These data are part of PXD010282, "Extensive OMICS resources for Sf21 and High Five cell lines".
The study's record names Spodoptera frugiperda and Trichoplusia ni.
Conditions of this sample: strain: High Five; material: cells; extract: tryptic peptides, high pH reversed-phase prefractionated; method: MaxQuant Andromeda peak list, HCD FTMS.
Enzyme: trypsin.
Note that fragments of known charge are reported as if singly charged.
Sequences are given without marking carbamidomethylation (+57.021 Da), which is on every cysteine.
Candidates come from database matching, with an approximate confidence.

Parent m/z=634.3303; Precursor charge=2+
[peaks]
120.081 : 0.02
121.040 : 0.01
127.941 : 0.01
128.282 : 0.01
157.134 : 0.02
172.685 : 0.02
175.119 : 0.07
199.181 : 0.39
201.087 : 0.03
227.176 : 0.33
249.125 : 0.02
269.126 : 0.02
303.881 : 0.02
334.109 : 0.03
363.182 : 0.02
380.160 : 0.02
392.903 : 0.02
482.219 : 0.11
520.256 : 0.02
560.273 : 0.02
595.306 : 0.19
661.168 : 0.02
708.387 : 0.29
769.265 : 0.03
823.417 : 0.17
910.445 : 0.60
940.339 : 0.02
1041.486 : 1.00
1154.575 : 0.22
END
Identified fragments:
* 175.12 = y1 +R
* 482.22 = y3 +FC
* 595.31 = y4 +I
* 708.39 = y5 +I
* 823.42 = y6 +D
* 910.45 = y7 +S
* 1041.49 = y8 +M
* 1154.58 = y9 +L
* 227.18 = b2 +IL
* 560.27 = b5 +MSD
* 199.18 = a2
* 334.11 = internal MSD
* 120.08 = F immonium
Plausible peptides:
* ILMSDIIFCR (confidence 0.99)
PTMs: only the fixed ones
Molecular formula: C56H94N14O15S2
Cleavages seen: 8 of 9
From protein: Ribosome biogenesis protein BMS1 homolog (LOC113500257, A0A7E5W8F9)
Position in protein: 956-965
Neutral mass: 1266.646 Da